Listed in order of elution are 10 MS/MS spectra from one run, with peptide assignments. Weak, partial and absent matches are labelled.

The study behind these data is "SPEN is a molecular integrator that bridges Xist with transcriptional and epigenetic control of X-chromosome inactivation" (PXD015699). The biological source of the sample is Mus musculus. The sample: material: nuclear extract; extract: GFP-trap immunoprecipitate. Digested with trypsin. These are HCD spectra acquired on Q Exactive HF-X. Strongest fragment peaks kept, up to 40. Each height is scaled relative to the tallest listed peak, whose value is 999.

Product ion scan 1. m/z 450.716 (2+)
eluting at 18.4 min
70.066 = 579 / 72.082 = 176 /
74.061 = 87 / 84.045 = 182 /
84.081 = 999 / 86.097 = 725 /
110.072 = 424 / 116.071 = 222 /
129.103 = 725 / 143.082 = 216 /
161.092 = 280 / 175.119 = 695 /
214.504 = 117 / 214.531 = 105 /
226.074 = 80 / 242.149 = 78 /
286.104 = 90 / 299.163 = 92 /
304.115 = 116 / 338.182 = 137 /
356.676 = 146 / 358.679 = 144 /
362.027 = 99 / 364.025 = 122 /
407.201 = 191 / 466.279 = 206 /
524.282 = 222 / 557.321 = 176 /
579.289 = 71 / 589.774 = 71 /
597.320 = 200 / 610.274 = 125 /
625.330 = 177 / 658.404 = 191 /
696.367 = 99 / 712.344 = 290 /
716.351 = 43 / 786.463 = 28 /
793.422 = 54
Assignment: STDMKYR (prob. 0.99)
Modified residues: none; Formula: C37H61N11O13S; Backbone bonds with an ion: 6 of 6; Protein: Transcription elongation factor A protein 3 (Tcea3, P23881); Precursor neutral mass: 899.417 Da; Residues the ladder does not order: none
Identified fragments:
| m/z | ion |
|---|---|
| 175.119 | y1 |
| 338.182 | y2 |
| 466.279 | y3 |
| 597.320 | y4 |
| 299.163 | y4(2+) |
| 712.344 | y5 |
| 356.676 | y5(2+) |
| 407.201 | y6(2+) |
| 304.115 | b3 |
| 286.104 | b3-H2O |
| 161.092 | a2 |
| 74.061 | Imm-T |
| 84.081 | Imm-K-NH3 |

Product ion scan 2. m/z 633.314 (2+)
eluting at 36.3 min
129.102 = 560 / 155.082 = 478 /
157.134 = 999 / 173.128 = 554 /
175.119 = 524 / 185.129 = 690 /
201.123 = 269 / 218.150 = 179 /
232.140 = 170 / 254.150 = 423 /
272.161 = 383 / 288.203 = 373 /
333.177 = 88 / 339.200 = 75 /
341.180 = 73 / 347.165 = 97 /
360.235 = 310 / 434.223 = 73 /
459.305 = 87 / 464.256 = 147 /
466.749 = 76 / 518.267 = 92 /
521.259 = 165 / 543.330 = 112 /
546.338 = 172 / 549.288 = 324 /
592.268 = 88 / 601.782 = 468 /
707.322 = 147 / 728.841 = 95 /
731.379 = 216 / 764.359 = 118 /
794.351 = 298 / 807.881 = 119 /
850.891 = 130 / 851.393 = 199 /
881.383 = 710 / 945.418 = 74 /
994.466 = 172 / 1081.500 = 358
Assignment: ALSLSSADSTDAK (prob. 0.99)
Modified residues: none; Formula: C51H88N14O23; Backbone bonds with an ion: 9 of 12; Protein: Protein PRRC2B (Prrc2b, Q7TPM1); Precursor neutral mass: 1264.613 Da; Residues the ladder does not order: A1-L2, A7-D8, A12-K13
Identified fragments:
| m/z | ion |
|---|---|
| 218.150 | y2 |
| 333.177 | y3 |
| 434.223 | y4 |
| 521.259 | y5 |
| 707.322 | y7 |
| 794.351 | y8 |
| 881.383 | y9 |
| 994.466 | y10 |
| 1081.500 | y11 |
| 185.129 | b2 |
| 272.161 | b3 |
| 129.102 | y1-H2O |
| 201.123 | y2-NH3 |
| 254.150 | b3-H2O |
| 157.134 | a2 |

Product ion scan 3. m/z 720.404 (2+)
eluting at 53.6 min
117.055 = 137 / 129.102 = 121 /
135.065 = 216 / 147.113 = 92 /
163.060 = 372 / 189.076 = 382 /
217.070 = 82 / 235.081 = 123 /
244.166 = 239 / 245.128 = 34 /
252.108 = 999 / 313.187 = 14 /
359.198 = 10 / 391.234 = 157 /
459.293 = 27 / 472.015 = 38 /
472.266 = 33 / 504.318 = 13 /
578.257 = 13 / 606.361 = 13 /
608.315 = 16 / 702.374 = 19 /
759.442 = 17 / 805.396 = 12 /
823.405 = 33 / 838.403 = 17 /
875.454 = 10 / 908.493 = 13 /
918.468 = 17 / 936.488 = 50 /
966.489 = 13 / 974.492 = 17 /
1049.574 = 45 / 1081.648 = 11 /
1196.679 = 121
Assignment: HGVNTVSQIIPFK (prob. 0.90)
Modified residues: none; Formula: C66H106N18O18; Backbone bonds with an ion: 5 of 12; Protein: Ribosomal L1 domain-containing protein 1 (Rsl1d1, Q3TLJ3); Precursor neutral mass: 1438.793 Da; Residues the ladder does not order: H1-V6, S7-Q8, P11-F12
Identified fragments:
| m/z | ion |
|---|---|
| 147.113 | y1 |
| 391.234 | y3 |
| 504.318 | y4 |
| 608.315 | b6 |
| 823.405 | b8 |
| 936.488 | b9 |
| 1049.574 | b10 |
| 129.102 | y1-H2O |
| 805.396 | b8-H2O |
| 908.493 | a9 |

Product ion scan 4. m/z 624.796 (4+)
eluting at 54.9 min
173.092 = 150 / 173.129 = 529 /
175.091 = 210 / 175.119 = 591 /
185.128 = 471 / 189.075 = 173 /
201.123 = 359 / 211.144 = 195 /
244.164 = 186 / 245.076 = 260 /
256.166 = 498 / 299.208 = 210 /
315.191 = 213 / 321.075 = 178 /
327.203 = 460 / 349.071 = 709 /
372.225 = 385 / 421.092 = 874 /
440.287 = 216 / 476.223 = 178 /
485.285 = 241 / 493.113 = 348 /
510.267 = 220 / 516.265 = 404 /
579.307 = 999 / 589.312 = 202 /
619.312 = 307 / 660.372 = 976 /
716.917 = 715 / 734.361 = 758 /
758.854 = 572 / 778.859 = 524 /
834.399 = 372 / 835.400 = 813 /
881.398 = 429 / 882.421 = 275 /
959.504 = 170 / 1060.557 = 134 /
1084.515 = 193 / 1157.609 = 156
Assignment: LPPNTNDEVDEDPTGNKALWDR (prob. 0.90)
Modified residues: none; Formula: C106H162N30O40; Backbone bonds with an ion: 9 of 21; Protein: Splicing factor 3B subunit 3 (Sf3b3, Q921M3); Precursor neutral mass: 2495.155 Da; Residues the ladder does not order: L1-P2, P3-E8, D10-D12, G15-A18, W20-D21
Identified fragments:
| m/z | ion |
|---|---|
| 175.119 | y1 |
| 476.223 | y3 |
| 589.312 | y4 |
| 959.504 | y8 |
| 1060.557 | y9 |
| 1157.609 | y10 |
| 579.307 | y10(2+) |
| 758.854 | y13(2+) |
| 211.144 | b2 |
| 881.398 | b8 |
| 619.312 | b6-H2O |

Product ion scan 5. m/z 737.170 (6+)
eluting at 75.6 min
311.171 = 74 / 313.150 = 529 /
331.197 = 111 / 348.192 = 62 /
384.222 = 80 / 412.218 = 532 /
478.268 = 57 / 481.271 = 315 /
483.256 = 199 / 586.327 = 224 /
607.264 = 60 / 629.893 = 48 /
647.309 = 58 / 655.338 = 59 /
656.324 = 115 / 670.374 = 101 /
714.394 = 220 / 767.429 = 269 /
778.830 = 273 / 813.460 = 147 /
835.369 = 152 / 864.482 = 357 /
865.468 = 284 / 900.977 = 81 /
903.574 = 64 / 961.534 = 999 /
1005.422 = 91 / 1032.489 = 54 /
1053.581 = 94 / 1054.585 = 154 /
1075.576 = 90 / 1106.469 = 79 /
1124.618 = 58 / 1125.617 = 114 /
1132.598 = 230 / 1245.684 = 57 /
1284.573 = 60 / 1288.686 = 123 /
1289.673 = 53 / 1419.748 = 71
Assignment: MHQYRAPGEQDGDALPLGSSVDILATDDPDFTQDDQQDTR (prob. 0.60)
Precursor neutral mass: 4416.976 Da
Identified fragments:
| m/z | ion |
|---|---|
| 647.309 | y5 |
| 1005.422 | y8 |
| 1106.469 | y9 |
| 778.830 | b14(2+) |
| 835.369 | b15(2+) |

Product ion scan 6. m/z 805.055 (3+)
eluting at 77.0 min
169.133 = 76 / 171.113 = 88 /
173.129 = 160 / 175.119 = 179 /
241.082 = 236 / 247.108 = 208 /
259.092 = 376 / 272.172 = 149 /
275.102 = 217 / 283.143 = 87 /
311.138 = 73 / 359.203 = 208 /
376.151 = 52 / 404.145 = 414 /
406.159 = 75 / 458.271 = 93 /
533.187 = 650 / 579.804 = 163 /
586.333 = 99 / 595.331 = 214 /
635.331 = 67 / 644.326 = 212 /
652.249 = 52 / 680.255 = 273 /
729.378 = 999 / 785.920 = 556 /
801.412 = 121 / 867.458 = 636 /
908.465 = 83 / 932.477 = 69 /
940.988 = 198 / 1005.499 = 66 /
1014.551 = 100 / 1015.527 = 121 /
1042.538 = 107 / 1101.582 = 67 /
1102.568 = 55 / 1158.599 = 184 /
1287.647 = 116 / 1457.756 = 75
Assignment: (pyro)-QYEEFYIGLEGSFGSKHVSPR (prob. 0.99)
Modified residues: cyclisation to pyroglutamate on the N-terminus; Formula: C111H157N27O34; Backbone bonds with an ion: 15 of 20; Protein: DNA replication licensing factor MCM3 (Mcm3, P25206); Precursor neutral mass: 2412.143 Da; Residues the ladder does not order: Q1-Y2, G8-L9, F13-K16
Identified fragments:
| m/z | ion |
|---|---|
| 175.119 | y1 |
| 272.172 | y2 |
| 359.203 | y3 |
| 458.271 | y4 |
| 595.331 | y5 |
| 1014.551 | y9 |
| 1101.582 | y10 |
| 1158.599 | y11 |
| 579.804 | y11(2+) |
| 1287.647 | y12 |
| 644.326 | y12(2+) |
| 1457.756 | y14 |
| 729.378 | y14(2+) |
| 785.920 | y15(2+) |
| 867.458 | y16(2+) |
| 940.988 | y17(2+) |
| 1005.499 | y18(2+) |
| 275.102 | b2 |
| 404.145 | b3 |
| 533.187 | b4 |
| 680.255 | b5 |
| 932.477 | y17-NH3(2+) |
| 247.108 | a2 |
| 376.151 | a3 |
| 171.113 | IG internal |
| 241.082 | EE-H2O internal |
| 259.092 | EE internal |
| 283.143 | FY-CO internal |
| 311.138 | FY internal |
| 406.159 | EEF internal |

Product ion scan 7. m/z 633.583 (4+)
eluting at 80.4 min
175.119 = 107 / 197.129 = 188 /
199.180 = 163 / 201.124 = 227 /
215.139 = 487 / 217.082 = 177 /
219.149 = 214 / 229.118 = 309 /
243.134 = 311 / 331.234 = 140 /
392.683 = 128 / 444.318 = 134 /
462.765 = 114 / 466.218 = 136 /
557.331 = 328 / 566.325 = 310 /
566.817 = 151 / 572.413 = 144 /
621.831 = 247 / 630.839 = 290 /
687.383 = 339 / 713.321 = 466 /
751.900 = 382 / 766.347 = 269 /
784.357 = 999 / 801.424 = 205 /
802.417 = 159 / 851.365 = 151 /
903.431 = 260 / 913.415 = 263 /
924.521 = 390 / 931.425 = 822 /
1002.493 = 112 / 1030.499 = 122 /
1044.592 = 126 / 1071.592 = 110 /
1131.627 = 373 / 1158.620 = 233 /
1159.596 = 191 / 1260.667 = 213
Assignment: KELSVMNSEELISFPLKEYFK (prob. 0.90)
Modified residues: none; Formula: C117H183N25O35S; Backbone bonds with an ion: 5 of 20; Protein: ATPase MORC2A (Morc2a, Q69ZX6); Precursor neutral mass: 2530.303 Da; Residues the ladder does not order: K1-V5, M6-N7, S8-I12, P15-K21
Identified fragments:
| m/z | ion |
|---|---|
| 924.521 | y7 |
| 462.765 | y7(2+) |
| 1071.592 | y8 |
| 1158.620 | y9 |
| 557.331 | b5 |
| 802.417 | b7 |

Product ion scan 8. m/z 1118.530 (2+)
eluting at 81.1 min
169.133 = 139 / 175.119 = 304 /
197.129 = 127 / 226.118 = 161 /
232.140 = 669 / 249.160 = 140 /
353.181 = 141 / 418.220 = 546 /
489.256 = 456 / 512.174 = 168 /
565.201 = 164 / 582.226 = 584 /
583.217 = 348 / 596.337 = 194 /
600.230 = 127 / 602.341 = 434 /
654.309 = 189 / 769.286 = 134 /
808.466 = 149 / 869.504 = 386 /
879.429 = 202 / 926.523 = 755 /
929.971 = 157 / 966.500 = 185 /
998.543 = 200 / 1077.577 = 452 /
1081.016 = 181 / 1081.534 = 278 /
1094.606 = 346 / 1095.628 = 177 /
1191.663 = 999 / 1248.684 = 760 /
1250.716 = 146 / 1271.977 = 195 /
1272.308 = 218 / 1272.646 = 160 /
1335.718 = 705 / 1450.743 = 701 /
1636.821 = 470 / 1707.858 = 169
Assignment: EGNGGNAWDSGPPAGPGILAWGR (prob. 0.99)
Modified residues: none; Formula: C98H142N30O31; Backbone bonds with an ion: 14 of 22; Protein: Trinucleotide repeat-containing gene 6C protein (Tnrc6c, Q3UHC0); Precursor neutral mass: 2235.045 Da; Residues the ladder does not order: E1-N6, P13-A14, P16-I18
Identified fragments:
| m/z | ion |
|---|---|
| 175.119 | y1 |
| 232.140 | y2 |
| 418.220 | y3 |
| 489.256 | y4 |
| 602.341 | y5 |
| 869.504 | y8 |
| 926.523 | y9 |
| 1094.606 | y11 |
| 1191.663 | y12 |
| 596.337 | y12(2+) |
| 1248.684 | y13 |
| 1335.718 | y14 |
| 1450.743 | y15 |
| 1636.821 | y16 |
| 1707.858 | y17 |
| 1077.577 | y11-NH3 |
| 512.174 | b6-NH3 |
| 582.226 | b7-H2O |
| 583.217 | b7-NH3 |
| 769.286 | b8-NH3 |
| 226.118 | PAG internal |

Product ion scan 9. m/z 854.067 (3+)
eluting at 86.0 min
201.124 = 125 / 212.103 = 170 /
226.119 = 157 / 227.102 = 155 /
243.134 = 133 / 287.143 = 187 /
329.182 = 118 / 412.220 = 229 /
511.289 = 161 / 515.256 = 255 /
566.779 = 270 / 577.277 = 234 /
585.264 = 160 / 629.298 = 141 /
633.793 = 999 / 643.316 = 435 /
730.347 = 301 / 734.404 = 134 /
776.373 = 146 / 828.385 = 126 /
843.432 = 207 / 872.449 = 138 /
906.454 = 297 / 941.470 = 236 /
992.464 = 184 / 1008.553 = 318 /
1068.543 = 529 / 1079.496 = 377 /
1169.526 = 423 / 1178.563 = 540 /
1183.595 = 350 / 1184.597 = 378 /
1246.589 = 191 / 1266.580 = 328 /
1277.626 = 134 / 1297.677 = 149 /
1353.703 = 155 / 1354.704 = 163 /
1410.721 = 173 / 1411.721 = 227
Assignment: FFGNVELMQDLPPASSSYPSMSR (prob. 0.60)
Precursor neutral mass: 2559.179 Da
Identified fragments:
| m/z | ion |
|---|---|
| 577.277 | y5 |
| 1169.526 | y11 |
| 585.264 | y11(2+) |
| 1266.580 | y12 |
| 633.793 | y12(2+) |
Likely interfering peptide: SIQTVVSCLFNPENR, charge 2, m/z 853.93; its peaks: b2 201.124, b3 329.182, y4 515.256, y5 629.298, y6 776.373, y8 992.464, y9 1079.496, y10 1178.563, y11 1277.626

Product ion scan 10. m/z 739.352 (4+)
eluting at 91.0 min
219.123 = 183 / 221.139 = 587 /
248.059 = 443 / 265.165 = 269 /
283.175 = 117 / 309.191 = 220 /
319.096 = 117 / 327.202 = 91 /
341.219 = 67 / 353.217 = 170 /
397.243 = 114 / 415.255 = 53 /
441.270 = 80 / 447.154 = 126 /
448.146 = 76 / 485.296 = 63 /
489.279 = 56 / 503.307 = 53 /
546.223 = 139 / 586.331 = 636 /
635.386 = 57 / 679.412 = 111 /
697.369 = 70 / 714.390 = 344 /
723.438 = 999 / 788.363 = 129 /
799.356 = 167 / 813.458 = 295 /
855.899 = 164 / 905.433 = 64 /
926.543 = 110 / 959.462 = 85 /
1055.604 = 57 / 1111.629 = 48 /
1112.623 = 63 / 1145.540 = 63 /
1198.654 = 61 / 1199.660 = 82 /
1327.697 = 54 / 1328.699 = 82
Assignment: GSEVMREVAWVIFDEIHYMRDSER (prob. 0.60)
Precursor neutral mass: 2953.379 Da
Identified fragments:
| m/z | ion |
|---|---|
| 799.356 | y12(2+) |
| 855.899 | y13(2+) |
| 905.433 | y14(2+) |
| 959.462 | b9 |
| 1145.540 | b10 |